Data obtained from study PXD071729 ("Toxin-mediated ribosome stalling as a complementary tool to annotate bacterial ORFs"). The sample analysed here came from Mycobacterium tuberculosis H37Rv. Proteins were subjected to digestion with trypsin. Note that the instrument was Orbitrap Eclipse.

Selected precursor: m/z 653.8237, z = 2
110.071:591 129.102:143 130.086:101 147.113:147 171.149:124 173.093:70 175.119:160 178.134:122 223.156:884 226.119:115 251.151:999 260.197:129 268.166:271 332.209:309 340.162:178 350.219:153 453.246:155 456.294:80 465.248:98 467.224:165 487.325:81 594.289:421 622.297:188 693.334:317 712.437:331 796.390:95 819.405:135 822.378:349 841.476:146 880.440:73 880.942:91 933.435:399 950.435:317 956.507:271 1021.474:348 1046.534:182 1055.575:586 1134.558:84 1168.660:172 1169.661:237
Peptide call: ATLAQEAGNFER - secure
Monoisotopic mass: 1305.6313 Da | Share of listed intensity explained: 21% | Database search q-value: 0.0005 | Termini: one end was not made by the enzyme
Explained peaks:
173.093  b2
175.119  y1
268.166  b3-H2O
622.297  y5
693.334  y6
822.378  y7
950.435  y8
1021.474  y9
1134.558  y10